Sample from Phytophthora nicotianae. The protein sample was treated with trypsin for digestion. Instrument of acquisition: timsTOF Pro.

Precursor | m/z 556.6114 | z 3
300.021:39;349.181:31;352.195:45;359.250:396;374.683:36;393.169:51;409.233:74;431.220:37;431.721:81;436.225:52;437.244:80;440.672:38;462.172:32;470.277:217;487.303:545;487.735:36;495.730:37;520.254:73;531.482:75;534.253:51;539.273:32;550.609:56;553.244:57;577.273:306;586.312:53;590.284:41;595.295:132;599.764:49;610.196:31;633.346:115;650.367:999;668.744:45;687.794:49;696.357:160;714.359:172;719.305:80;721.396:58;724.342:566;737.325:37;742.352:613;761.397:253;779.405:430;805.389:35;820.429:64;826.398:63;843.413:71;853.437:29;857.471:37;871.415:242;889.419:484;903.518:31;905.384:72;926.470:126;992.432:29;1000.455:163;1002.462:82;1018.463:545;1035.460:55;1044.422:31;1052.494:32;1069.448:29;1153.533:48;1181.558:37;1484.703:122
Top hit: EGLHTGFFEYQIAR
Est. probability: 90%
Competing matches: -
Formula: C77H110N20O22 | Calculated mass: 1666.8104 Da | Precursor mass error: +1.2 ppm | Matched intensity: 68% | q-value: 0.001 | Observed mass: 1666.812 Da
Fragment annotation: 650.367 y5 | 742.352 b7 | 724.342 b7-18 | 487.303 y4 | 1018.463 b9 | 889.419 b8 | 779.405 y6 | 577.273 b6-18 | 761.397 y6-18 | 871.415 b8-18 | 470.277 y4-17 | 714.359 a7 | 1000.455 b9-18 | 926.470 y7 | 633.346 y5-17 | 520.254 b5-18 | 550.609 precursor-18^3+ | 534.253 internal EYQI | 352.195 internal LHT